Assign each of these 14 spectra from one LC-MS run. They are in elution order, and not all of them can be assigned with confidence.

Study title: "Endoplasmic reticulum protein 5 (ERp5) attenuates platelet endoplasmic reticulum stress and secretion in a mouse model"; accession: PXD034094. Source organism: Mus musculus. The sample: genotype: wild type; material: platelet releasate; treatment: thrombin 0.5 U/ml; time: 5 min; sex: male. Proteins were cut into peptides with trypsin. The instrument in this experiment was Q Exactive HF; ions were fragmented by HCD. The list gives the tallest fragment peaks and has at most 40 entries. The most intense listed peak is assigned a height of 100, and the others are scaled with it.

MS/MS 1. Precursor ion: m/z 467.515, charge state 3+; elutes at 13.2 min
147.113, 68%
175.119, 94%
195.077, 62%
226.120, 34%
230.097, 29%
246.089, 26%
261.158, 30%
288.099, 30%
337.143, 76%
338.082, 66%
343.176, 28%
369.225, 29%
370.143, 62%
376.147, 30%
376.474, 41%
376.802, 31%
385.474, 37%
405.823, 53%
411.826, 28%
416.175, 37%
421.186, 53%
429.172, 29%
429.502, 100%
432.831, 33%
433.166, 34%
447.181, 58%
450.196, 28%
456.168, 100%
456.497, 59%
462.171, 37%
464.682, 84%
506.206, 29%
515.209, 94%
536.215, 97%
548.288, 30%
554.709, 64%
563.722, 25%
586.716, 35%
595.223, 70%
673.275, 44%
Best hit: NPC[Carbamidomethyl]TD[Dehydrated]GTHDC[Carbamidomethyl]NK
Confidence: 0.75
Lower-ranked matches: NPC[Carbamidomethyl]T[Dehydrated]DGTHDC[Carbamidomethyl]NK - 0.10; NPC[Carbamidomethyl]TDGT[Dehydrated]HDC[Carbamidomethyl]NK - 0.05
These differ only in where the modification sits.
Species: Mus musculus
Assigned peaks (top candidate):
147.113, 68% y1
175.119, 94% ?
195.077, 62% b2-NH3
226.120, 34% ?
230.097, 29% ?
246.089, 26% ?
261.158, 30% y2
288.099, 30% ?
337.143, 76% y5^2
338.082, 66% ?
343.176, 28% ?
369.225, 29% ?
370.143, 62% ?
376.147, 30% ?
376.474, 41% ?
376.802, 31% ?
385.474, 37% ?
405.823, 53% ?
411.826, 28% ?
416.175, 37% y7^2
421.186, 53% y3
429.172, 29% ?
429.502, 100% y11^3
432.831, 33% ?
433.166, 34% b8^2
447.181, 58% ?
450.196, 28% ?
456.168, 100% y8-NH3^2
456.497, 59% ?
462.171, 37% ?
464.682, 84% y8^2
506.206, 29% y9-H2O^2
515.209, 94% y9^2
536.215, 97% y4
548.288, 30% ?
554.709, 64% ?
563.722, 25% ?
586.716, 35% y10-NH3^2
595.223, 70% y10^2
673.275, 44% y5

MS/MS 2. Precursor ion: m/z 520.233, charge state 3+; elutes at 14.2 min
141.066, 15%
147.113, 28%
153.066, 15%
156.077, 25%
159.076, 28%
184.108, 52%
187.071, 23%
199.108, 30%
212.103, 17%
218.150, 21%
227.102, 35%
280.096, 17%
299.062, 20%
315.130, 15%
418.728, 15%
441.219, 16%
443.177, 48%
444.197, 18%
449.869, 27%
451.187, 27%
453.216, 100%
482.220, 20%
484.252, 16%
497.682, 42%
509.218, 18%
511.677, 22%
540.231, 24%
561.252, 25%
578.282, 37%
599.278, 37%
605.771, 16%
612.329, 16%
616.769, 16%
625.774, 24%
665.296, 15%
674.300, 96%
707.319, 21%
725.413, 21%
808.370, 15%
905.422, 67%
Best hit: NPPETDPTEHREH
Confidence: 0.99
Mods: none; Theoretical neutral mass: 1557.6808 Da; Species: Mus musculus
Assigned peaks:
141.066, 15% ?
147.113, 28% ?
153.066, 15% ?
156.077, 25% y1
159.076, 28% ?
184.108, 52% a2
187.071, 23% ?
199.108, 30% internal PT
212.103, 17% b2
218.150, 21% ?
227.102, 35% internal PE
280.096, 17% ?
299.062, 20% ?
315.130, 15% ?
418.728, 15% ?
441.219, 16% y3
443.177, 48% internal PETD
444.197, 18% ?
449.869, 27% y11^3
451.187, 27% ?
453.216, 100% y7^2
482.220, 20% y12^3
484.252, 16% ?
497.682, 42% ?
509.218, 18% ?
511.677, 22% ?
540.231, 24% internal PPETD
561.252, 25% y9^2
578.282, 37% y4
599.278, 37% ?
605.771, 16% ?
612.329, 16% ?
616.769, 16% y10-H2O^2
625.774, 24% y10^2
665.296, 15% y11-H2O^2
674.300, 96% y11^2
707.319, 21% y5
725.413, 21% ?
808.370, 15% y6
905.422, 67% y7

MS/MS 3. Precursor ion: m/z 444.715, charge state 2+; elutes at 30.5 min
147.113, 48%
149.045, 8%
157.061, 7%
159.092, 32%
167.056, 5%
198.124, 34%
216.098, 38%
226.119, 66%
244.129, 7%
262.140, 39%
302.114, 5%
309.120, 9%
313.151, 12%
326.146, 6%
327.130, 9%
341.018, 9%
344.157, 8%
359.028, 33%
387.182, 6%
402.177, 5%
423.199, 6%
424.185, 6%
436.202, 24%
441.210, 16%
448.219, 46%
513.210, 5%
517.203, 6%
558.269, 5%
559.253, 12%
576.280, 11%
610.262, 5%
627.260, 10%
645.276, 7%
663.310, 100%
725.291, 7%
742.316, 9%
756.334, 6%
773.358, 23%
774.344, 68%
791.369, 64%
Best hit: PQSQWDK
Confidence: 0.99
Mods: none; Theoretical neutral mass: 887.4137 Da; Species: Mus musculus
Assigned peaks:
147.113, 48% y1
149.045, 8% ?
157.061, 7% ?
159.092, 32% imm W
167.056, 5% ?
198.124, 34% a2
216.098, 38% internal QS
226.119, 66% b2
244.129, 7% y2-H2O
262.140, 39% y2
302.114, 5% internal WD
309.120, 9% ?
313.151, 12% b3
326.146, 6% internal QSQ-H2O
327.130, 9% ?
341.018, 9% ?
344.157, 8% internal QSQ
359.028, 33% ?
387.182, 6% y6-H2O^2
402.177, 5% internal SQW
423.199, 6% b4-H2O
424.185, 6% b4-NH3
436.202, 24% prec-NH3^2
441.210, 16% b4
448.219, 46% y3
513.210, 5% ?
517.203, 6% internal SQWD
558.269, 5% y4-H2O
559.253, 12% y4-NH3
576.280, 11% y4
610.262, 5% b5-NH3
627.260, 10% ?
645.276, 7% ?
663.310, 100% y5
725.291, 7% b6-NH3
742.316, 9% b6
756.334, 6% ?
773.358, 23% y6-H2O
774.344, 68% y6-NH3
791.369, 64% y6

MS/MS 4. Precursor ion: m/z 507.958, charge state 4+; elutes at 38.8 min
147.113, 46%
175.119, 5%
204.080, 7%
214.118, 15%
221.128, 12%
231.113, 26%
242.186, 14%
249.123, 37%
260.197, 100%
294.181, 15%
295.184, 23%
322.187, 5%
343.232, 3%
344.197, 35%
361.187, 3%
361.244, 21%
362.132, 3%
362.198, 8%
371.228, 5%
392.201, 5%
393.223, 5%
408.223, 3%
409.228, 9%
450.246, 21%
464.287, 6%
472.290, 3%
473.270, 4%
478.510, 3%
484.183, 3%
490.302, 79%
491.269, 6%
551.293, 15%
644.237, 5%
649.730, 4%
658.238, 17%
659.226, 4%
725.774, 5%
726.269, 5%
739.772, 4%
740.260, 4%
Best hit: C[Carbamidomethyl]APNNKEEYNGYTGAFR plus a calcium ion in place of two protons (+37.947 Da), site not determined
Confidence: 0.40
Assigned peaks:
147.113, 46% ?
175.119, 5% y1
204.080, 7% a2
214.118, 15% ?
221.128, 12% ?
231.113, 26% ?
242.186, 14% ?
249.123, 37% ?
260.197, 100% ?
294.181, 15% ?
295.184, 23% ?
322.187, 5% y2
343.232, 3% ?
344.197, 35% ?
361.187, 3% ?
361.244, 21% ?
362.132, 3% ?
362.198, 8% ?
371.228, 5% ?
392.201, 5% ?
393.223, 5% y3
408.223, 3% ?
409.228, 9% ?
450.246, 21% y4
464.287, 6% ?
472.290, 3% ?
473.270, 4% ?
478.510, 3% ?
484.183, 3% ?
490.302, 79% ?
491.269, 6% ?
551.293, 15% y5
644.237, 5% ?
649.730, 4% b11-NH3^2
658.238, 17% b11^2
659.226, 4% ?
725.774, 5% ?
726.269, 5% ?
739.772, 4% b12^2
740.260, 4% ?

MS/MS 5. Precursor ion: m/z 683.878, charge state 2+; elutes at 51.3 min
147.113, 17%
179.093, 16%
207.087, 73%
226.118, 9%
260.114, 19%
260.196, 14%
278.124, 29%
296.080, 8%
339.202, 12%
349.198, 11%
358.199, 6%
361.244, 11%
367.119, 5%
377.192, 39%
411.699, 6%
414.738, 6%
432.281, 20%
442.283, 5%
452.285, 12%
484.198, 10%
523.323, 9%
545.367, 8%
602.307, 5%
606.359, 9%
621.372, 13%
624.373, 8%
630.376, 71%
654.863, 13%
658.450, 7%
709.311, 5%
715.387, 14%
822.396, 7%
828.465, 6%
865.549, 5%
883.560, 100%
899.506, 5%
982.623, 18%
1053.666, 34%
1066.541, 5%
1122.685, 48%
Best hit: H[Oxidation]C[Carbamidomethyl]AVPQLIATLK
Confidence: 0.90
Mods: oxidation on H1 and carbamidomethylation on C2; Theoretical neutral mass: 1365.7439 Da; Species: Mus musculus
Assigned peaks:
147.113, 17% y1
179.093, 16% ?
207.087, 73% ?
226.118, 9% ?
260.114, 19% ?
260.196, 14% y2
278.124, 29% ?
296.080, 8% b2-H2O
339.202, 12% internal PQL
349.198, 11% ?
358.199, 6% ?
361.244, 11% y3
367.119, 5% b3-H2O
377.192, 39% ?
411.699, 6% b7^2
414.738, 6% ?
432.281, 20% y4
442.283, 5% y8^2
452.285, 12% internal PQLI
484.198, 10% b4
523.323, 9% internal PQLIA
545.367, 8% y5
602.307, 5% b11-NH3^2
606.359, 9% ?
621.372, 13% ?
624.373, 8% internal PQLIAT
630.376, 71% ?
654.863, 13% ?
658.450, 7% y6
709.311, 5% b6
715.387, 14% ?
822.396, 7% b7
828.465, 6% ?
865.549, 5% y8-H2O
883.560, 100% y8
899.506, 5% ?
982.623, 18% y9
1053.666, 34% y10
1066.541, 5% ?
1122.685, 48% ?

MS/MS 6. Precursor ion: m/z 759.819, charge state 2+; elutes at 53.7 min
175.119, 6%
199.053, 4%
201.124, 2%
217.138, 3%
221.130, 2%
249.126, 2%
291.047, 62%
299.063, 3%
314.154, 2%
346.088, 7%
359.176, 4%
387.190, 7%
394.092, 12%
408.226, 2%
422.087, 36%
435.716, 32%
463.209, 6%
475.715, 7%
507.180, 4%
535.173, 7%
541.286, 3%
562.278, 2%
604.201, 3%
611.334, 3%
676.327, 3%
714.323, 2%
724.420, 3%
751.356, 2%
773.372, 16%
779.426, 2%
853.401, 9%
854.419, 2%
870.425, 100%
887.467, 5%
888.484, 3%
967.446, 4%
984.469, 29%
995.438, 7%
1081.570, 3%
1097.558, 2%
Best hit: C[Pyro-carbamidomethyl]M[Oxidation]MLNPPNVC[Carbamidomethyl]QR
Confidence: 0.85
Mods: cyclised carbamidomethylation on C1, oxidation on M2 and carbamidomethylation on C10; Theoretical neutral mass: 1517.6247 Da; Species: Mus musculus
Assigned peaks:
175.119, 6% y1
199.053, 4% ?
201.124, 2% ?
217.138, 3% ?
221.130, 2% ?
249.126, 2% ?
291.047, 62% b2
299.063, 3% ?
314.154, 2% ?
346.088, 7% ?
359.176, 4% internal MLN
387.190, 7% y6^2
394.092, 12% a3
408.226, 2% internal PPNV
422.087, 36% b3
435.716, 32% y7^2
463.209, 6% y3
475.715, 7% ?
507.180, 4% a4
535.173, 7% b4
541.286, 3% ?
562.278, 2% y4
604.201, 3% ?
611.334, 3% ?
676.327, 3% ?
714.323, 2% ?
724.420, 3% ?
751.356, 2% ?
773.372, 16% y6
779.426, 2% ?
853.401, 9% y7-NH3
854.419, 2% ?
870.425, 100% y7
887.467, 5% ?
888.484, 3% ?
967.446, 4% y8-NH3
984.469, 29% y8
995.438, 7% ?
1081.570, 3% ?
1097.558, 2% y9

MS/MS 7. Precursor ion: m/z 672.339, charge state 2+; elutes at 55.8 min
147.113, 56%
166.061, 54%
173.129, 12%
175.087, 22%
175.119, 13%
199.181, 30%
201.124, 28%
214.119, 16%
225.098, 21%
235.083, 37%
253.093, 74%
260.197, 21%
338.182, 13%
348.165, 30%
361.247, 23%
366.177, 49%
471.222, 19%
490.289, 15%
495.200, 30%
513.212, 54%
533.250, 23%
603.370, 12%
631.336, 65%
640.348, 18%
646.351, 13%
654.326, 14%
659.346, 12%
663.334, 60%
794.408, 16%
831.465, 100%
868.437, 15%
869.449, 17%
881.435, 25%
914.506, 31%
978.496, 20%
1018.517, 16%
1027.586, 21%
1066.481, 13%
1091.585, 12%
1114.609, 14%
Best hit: [Formyl]-HSLM[Oxidation]PMLETLK
Confidence: 0.90
Mods: formylation on the N-terminus and oxidation on M4; Theoretical neutral mass: 1342.6625 Da; Species: Mus musculus
Assigned peaks:
147.113, 56% y1
166.061, 54% b1
173.129, 12% internal SL-CO
175.087, 22% ?
175.119, 13% ?
199.181, 30% ?
201.124, 28% internal SL
214.119, 16% ?
225.098, 21% a2
235.083, 37% b2-H2O
253.093, 74% b2
260.197, 21% y2
338.182, 13% a3
348.165, 30% b3-H2O
361.247, 23% y3
366.177, 49% b3
471.222, 19% ?
490.289, 15% y4
495.200, 30% b4-H2O
513.212, 54% b4
533.250, 23% ?
603.370, 12% y5
631.336, 65% ?
640.348, 18% ?
646.351, 13% ?
654.326, 14% ?
659.346, 12% ?
663.334, 60% prec-H2O^2
794.408, 16% ?
831.465, 100% y7
868.437, 15% ?
869.449, 17% ?
881.435, 25% ?
914.506, 31% y8-CH4SO
978.496, 20% y8
1018.517, 16% ?
1027.586, 21% y9-CH4SO
1066.481, 13% ?
1091.585, 12% y9
1114.609, 14% ?

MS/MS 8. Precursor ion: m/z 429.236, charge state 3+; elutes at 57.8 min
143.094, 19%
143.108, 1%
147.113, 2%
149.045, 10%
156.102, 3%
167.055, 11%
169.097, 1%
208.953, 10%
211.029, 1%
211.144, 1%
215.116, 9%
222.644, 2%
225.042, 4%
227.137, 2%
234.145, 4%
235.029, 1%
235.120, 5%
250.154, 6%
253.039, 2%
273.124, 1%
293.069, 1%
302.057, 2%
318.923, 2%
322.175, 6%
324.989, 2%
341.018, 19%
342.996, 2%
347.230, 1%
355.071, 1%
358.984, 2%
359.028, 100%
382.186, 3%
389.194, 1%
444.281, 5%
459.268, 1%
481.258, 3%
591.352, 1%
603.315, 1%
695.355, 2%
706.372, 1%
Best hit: PHFVVDFPLSK
Confidence: 0.90
Mods: none; Theoretical neutral mass: 1284.6867 Da; Species: Mus musculus
Assigned peaks:
143.094, 19% ?
143.108, 1% ?
147.113, 2% y1
149.045, 10% ?
156.102, 3% ?
167.055, 11% ?
169.097, 1% ?
208.953, 10% ?
211.029, 1% ?
211.144, 1% ?
215.116, 9% ?
222.644, 2% y4^2
225.042, 4% ?
227.137, 2% ?
234.145, 4% y2
235.029, 1% ?
235.120, 5% b2
250.154, 6% ?
253.039, 2% ?
273.124, 1% ?
293.069, 1% ?
302.057, 2% ?
318.923, 2% ?
322.175, 6% ?
324.989, 2% ?
341.018, 19% ?
342.996, 2% ?
347.230, 1% y3
355.071, 1% ?
358.984, 2% ?
359.028, 100% ?
382.186, 3% b3
389.194, 1% ?
444.281, 5% y4
459.268, 1% ?
481.258, 3% b4
591.352, 1% y5
603.315, 1% ?
695.355, 2% b6
706.372, 1% y6

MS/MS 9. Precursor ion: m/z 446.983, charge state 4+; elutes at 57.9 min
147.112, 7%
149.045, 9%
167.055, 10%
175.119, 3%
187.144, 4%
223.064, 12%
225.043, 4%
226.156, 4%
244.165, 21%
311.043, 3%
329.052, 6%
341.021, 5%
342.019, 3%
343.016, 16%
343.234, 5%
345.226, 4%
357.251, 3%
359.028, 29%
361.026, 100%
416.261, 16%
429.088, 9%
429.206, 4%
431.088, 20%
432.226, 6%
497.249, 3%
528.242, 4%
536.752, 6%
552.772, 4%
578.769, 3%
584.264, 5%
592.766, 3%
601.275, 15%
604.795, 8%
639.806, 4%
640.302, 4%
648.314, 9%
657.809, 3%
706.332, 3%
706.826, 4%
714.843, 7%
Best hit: KTLFSSQIEELNLPK with a calcium ion in place of two protons (+37.947 Da) (unlocalised)
Confidence: 0.90
Species: Mus musculus
Assigned peaks:
147.112, 7% y1
149.045, 9% ?
167.055, 10% ?
175.119, 3% ?
187.144, 4% ?
223.064, 12% ?
225.043, 4% ?
226.156, 4% y2-H2O
244.165, 21% y2
311.043, 3% ?
329.052, 6% ?
341.021, 5% ?
342.019, 3% ?
343.016, 16% ?
343.234, 5% b3
345.226, 4% ?
357.251, 3% y3
359.028, 29% ?
361.026, 100% ?
416.261, 16% ?
429.088, 9% ?
429.206, 4% ?
431.088, 20% ?
432.226, 6% ?
497.249, 3% y8^2
528.242, 4% b9-NH3^2
536.752, 6% b9^2
552.772, 4% y9-NH3^2
578.769, 3% ?
584.264, 5% ?
592.766, 3% b10-NH3^2
601.275, 15% b10^2
604.795, 8% y10^2
639.806, 4% y11-NH3^2
640.302, 4% ?
648.314, 9% y11^2
657.809, 3% b11^2
706.332, 3% b12-NH3^2
706.826, 4% ?
714.843, 7% b12^2

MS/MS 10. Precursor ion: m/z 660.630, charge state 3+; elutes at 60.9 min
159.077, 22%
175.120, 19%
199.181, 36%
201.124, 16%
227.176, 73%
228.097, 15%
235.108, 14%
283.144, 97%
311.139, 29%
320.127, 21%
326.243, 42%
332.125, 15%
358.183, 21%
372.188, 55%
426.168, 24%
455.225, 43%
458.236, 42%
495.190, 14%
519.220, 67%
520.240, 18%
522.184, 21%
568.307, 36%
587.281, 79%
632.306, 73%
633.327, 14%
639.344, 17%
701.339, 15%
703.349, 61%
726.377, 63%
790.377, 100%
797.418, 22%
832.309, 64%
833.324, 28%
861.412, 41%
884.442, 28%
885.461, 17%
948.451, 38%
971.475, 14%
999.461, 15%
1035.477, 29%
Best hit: YFDSFGDLSSASAIM[Oxidation]GN[Ammonia-loss]AK
Confidence: 0.65
Assigned peaks:
159.077, 22% internal SA
175.120, 19% ?
199.181, 36% ?
201.124, 16% y2-NH3
227.176, 73% ?
228.097, 15% ?
235.108, 14% internal SF
283.144, 97% a2
311.139, 29% b2
320.127, 21% internal FGD
326.243, 42% ?
332.125, 15% ?
358.183, 21% ?
372.188, 55% y4
426.168, 24% b3
455.225, 43% y5-CH4SO
458.236, 42% ?
495.190, 14% b4-H2O
519.220, 67% y5
520.240, 18% ?
522.184, 21% ?
568.307, 36% y6-CH4SO
587.281, 79% ?
632.306, 73% y6
633.327, 14% ?
639.344, 17% y7-CH4SO
701.339, 15% ?
703.349, 61% y7
726.377, 63% y8-CH4SO
790.377, 100% y8
797.418, 22% y9-CH4SO
832.309, 64% b7
833.324, 28% ?
861.412, 41% y9
884.442, 28% y10-CH4SO
885.461, 17% ?
948.451, 38% y10
971.475, 14% y11-CH4SO
999.461, 15% ?
1035.477, 29% y11

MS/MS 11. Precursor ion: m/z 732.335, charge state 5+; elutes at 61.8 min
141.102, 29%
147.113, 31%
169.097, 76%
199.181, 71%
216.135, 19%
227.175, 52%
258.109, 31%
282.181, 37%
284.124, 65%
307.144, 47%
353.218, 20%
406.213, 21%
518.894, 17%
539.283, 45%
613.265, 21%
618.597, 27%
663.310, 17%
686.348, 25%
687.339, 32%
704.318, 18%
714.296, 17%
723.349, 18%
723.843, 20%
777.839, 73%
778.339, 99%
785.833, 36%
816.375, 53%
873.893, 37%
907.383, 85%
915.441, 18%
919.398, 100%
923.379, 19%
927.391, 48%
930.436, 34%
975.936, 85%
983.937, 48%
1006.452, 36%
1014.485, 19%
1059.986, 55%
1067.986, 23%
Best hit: KAHC[Carbamidomethyl]LSEVEHDTM[Oxidation]PADLP[Oxidation]AIAADFVEDQEVC[Carbamidomethyl]K
Confidence: 0.20
Lower-ranked matches: KAHC[Carbamidomethyl]LSEVEHDTM[Oxidation]P[Oxidation]ADLPAIAADFVEDQEVC[Carbamidomethyl]K - 0.15
These differ only in where the modification sits.
Assigned peaks (top candidate):
141.102, 29% internal PA-CO
147.113, 31% y1
169.097, 76% internal PA
199.181, 71% ?
216.135, 19% ?
227.175, 52% ?
258.109, 31% internal QE
282.181, 37% ?
284.124, 65% internal PAD
307.144, 47% y2
353.218, 20% ?
406.213, 21% y3
518.894, 17% b13^3
539.283, 45% ?
613.265, 21% b16^3
618.597, 27% ?
663.310, 17% y5
686.348, 25% ?
687.339, 32% ?
704.318, 18% b12^2
714.296, 17% ?
723.349, 18% ?
723.843, 20% ?
777.839, 73% b13^2
778.339, 99% y6
785.833, 36% ?
816.375, 53% ?
873.893, 37% ?
907.383, 85% y7
915.441, 18% ?
919.398, 100% b16^2
923.379, 19% ?
927.391, 48% ?
930.436, 34% ?
975.936, 85% b17^2
983.937, 48% ?
1006.452, 36% y8
1014.485, 19% ?
1059.986, 55% ?
1067.986, 23% b19^2

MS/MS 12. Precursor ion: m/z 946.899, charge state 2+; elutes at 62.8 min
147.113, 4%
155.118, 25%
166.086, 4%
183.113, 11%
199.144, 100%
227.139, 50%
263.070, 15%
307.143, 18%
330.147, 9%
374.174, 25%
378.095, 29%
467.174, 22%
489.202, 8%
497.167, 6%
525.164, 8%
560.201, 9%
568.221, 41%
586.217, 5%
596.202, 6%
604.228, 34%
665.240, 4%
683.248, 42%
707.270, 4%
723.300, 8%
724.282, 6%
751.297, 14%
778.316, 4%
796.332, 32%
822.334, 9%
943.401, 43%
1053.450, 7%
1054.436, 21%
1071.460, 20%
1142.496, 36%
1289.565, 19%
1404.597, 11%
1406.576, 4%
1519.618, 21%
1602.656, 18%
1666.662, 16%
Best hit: [Delta:H(2)C(2)]-TVM[Oxidation]DDFAQFLDTC[Carbamidomethyl]C[Carbamidomethyl]K
Confidence: 0.85
Mods: an acetaldehyde adduct on the N-terminus, oxidation on M3, carbamidomethylation on C13 and carbamidomethylation on C14; Theoretical neutral mass: 1891.7791 Da; Species: Mus musculus
Assigned peaks:
147.113, 4% y1
155.118, 25% ?
166.086, 4% ?
183.113, 11% ?
199.144, 100% a2
227.139, 50% b2
263.070, 15% internal M[Oxidation]D
307.143, 18% y2
330.147, 9% ?
374.174, 25% b3
378.095, 29% internal M[Oxidation]DD
467.174, 22% y3
489.202, 8% b4
497.167, 6% ?
525.164, 8% internal M[Oxidation]DDF
560.201, 9% ?
568.221, 41% y4
586.217, 5% b5-H2O
596.202, 6% ?
604.228, 34% b5
665.240, 4% y5-H2O
683.248, 42% y5
707.270, 4% ?
723.300, 8% a6
724.282, 6% ?
751.297, 14% b6
778.316, 4% y6-H2O
796.332, 32% y6
822.334, 9% b7
943.401, 43% y7
1053.450, 7% y8-H2O
1054.436, 21% y8-NH3
1071.460, 20% y8
1142.496, 36% y9
1289.565, 19% y10
1404.597, 11% y11
1406.576, 4% ?
1519.618, 21% y12
1602.656, 18% y13-CH4SO
1666.662, 16% y13

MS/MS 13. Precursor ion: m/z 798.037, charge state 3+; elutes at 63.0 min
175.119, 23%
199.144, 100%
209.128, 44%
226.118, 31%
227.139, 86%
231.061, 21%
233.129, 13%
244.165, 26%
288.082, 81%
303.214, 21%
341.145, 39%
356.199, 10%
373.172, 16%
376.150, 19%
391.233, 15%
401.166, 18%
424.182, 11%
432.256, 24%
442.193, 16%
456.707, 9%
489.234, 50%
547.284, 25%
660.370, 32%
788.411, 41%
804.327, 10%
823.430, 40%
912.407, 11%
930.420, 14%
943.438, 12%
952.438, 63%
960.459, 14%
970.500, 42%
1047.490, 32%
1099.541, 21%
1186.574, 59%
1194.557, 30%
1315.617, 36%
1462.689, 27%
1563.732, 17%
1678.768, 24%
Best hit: [Delta:H(2)C(2)]-ISFDPQDTFESEFYLDEKR
Confidence: 0.90
Mods: an acetaldehyde adduct on the N-terminus; Theoretical neutral mass: 2391.0907 Da
Assigned peaks:
175.119, 23% y1
199.144, 100% a2
209.128, 44% b2-H2O
226.118, 31% internal PQ
227.139, 86% b2
231.061, 21% ?
233.129, 13% ?
244.165, 26% ?
288.082, 81% ?
303.214, 21% y2
341.145, 39% internal DPQ
356.199, 10% b3-H2O
373.172, 16% internal DEK
376.150, 19% ?
391.233, 15% ?
401.166, 18% ?
424.182, 11% ?
432.256, 24% y3
442.193, 16% internal PQDT
456.707, 9% ?
489.234, 50% b4
547.284, 25% y4
660.370, 32% y5
788.411, 41% ?
804.327, 10% ?
823.430, 40% y6
912.407, 11% b8-H2O
930.420, 14% b8
943.438, 12% y15-H2O^2
952.438, 63% y15^2
960.459, 14% ?
970.500, 42% y7
1047.490, 32% ?
1099.541, 21% y8
1186.574, 59% y9
1194.557, 30% ?
1315.617, 36% y10
1462.689, 27% y11
1563.732, 17% y12
1678.768, 24% y13

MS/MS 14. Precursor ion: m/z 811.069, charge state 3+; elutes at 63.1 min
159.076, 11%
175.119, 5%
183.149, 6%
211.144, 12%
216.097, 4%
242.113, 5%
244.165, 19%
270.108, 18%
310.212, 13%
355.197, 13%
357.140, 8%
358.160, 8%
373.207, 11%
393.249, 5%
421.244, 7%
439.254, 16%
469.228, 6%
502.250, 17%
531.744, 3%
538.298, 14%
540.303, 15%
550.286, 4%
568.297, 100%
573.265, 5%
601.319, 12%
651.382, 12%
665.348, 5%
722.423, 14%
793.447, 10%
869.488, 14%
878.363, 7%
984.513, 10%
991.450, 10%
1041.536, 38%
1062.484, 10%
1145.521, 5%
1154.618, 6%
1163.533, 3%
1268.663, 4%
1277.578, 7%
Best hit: [Delta:H(2)C(2)]-DQSPASHEIATNLGDFAISLYR
Confidence: 0.85
Mods: an acetaldehyde adduct on the N-terminus; Theoretical neutral mass: 2430.1816 Da
Assigned peaks:
159.076, 11% internal AS
175.119, 5% y1
183.149, 6% ?
211.144, 12% ?
216.097, 4% internal QS
242.113, 5% a2
244.165, 19% ?
270.108, 18% b2
310.212, 13% ?
355.197, 13% ?
357.140, 8% b3
358.160, 8% ?
373.207, 11% ?
393.249, 5% ?
421.244, 7% ?
439.254, 16% ?
469.228, 6% ?
502.250, 17% ?
531.744, 3% b10^2
538.298, 14% y4
540.303, 15% ?
550.286, 4% ?
568.297, 100% ?
573.265, 5% b11-H2O^2
601.319, 12% ?
651.382, 12% y5
665.348, 5% ?
722.423, 14% y6
793.447, 10% ?
869.488, 14% y7
878.363, 7% b8
984.513, 10% y8
991.450, 10% b9
1041.536, 38% y9
1062.484, 10% b10
1145.521, 5% b11-H2O
1154.618, 6% y10
1163.533, 3% b11
1268.663, 4% y11
1277.578, 7% b12